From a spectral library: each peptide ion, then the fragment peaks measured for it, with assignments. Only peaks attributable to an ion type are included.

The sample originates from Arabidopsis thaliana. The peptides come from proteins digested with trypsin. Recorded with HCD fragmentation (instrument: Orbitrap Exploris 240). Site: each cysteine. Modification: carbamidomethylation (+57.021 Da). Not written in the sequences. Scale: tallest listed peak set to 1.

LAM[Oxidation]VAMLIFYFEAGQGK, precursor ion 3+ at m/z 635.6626
120.081,1.00 Imm-F;
129.103,0.10 y1-H2O;
130.087,0.03 y1-NH3;
136.076,0.34 Imm-Y;
147.114,0.06 y1;
171.112,0.03 int(VA);
199.181,0.21 int(LI-CO);
204.135,0.12 y2;
219.081,0.03 int(AM[Oxidation]);
227.177,0.06 int(LI);
277.121,0.04 int(FE);
283.146,0.10 int(FY-CO);
311.139,0.04 int(FY);
389.215,0.06 y4;
460.253,0.13 y5;
502.275,0.05 b5;
569.315,0.03 b6-CH4SO;
571.286,0.04 y6-H2O;
589.295,0.10 y6;
633.307,0.11 b6;
736.366,0.19 y7;
746.396,0.12 b7;
859.483,0.05 b8;
899.438,0.13 y8
ID confidence: fairly high
Alternative assignments: LAMVAM[Oxidation]LIFYFEAGQGK - very low